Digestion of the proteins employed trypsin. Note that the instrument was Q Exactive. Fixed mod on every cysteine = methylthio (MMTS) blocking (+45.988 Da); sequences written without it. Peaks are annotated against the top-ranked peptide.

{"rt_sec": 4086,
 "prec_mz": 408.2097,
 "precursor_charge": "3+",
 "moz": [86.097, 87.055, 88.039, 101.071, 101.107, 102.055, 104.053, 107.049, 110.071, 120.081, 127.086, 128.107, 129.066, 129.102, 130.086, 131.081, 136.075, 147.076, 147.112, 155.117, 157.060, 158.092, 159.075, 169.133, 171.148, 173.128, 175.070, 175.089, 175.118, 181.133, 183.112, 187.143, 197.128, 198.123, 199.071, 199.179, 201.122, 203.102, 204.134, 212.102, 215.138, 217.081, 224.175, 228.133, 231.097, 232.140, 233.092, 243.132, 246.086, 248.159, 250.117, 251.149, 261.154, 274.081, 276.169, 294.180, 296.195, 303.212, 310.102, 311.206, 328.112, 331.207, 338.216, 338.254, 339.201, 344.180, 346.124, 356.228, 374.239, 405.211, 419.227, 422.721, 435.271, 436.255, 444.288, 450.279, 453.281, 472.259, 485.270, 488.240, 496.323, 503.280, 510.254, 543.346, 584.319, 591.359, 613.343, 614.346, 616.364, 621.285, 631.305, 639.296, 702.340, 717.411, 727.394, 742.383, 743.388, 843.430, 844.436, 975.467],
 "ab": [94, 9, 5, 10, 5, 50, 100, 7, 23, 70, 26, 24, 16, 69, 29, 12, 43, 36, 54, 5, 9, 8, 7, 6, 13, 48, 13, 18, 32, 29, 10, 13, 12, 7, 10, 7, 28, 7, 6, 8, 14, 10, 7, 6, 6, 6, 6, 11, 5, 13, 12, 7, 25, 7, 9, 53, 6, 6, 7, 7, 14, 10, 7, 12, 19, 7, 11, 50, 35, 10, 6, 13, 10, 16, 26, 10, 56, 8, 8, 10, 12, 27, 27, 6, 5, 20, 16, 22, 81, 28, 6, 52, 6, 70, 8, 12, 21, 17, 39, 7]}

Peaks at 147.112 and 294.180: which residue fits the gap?
The spacing of 147.068 matches phenylalanine (F), whose residue mass is 147.068.

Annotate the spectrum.
mz,ion
86.097,imm. L/I
87.055,imm. N
101.107,a1
102.055,imm. E
104.053,imm. M
120.081,imm. F
129.102,y1-H2O
130.086,y1-NH3
147.112,y1
224.175,b2-H2O
276.169,y2-H2O
294.180,y2
328.112,internal-ESE-H2O
338.216,b3-H2O
339.201,b3-NH3
346.124,internal-ESE
356.228,b3
405.211,y3-H2O
435.271,b4-H2O
436.255,b4-NH3
453.281,b4
510.254,y4
584.319,b5
621.285,y5-H2O
639.296,y5

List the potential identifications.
{"KLNPMESEFK": "99%"}

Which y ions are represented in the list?
y1, y2, y4 and y5.

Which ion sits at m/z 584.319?
The peak at m/z 584.319 is the ion b5, which here means the first 5 residues (KLNPM), charge 1+.

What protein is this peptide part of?
Amidophosphoribosyltransferase (ADE4, P04046), residues 356 to 365.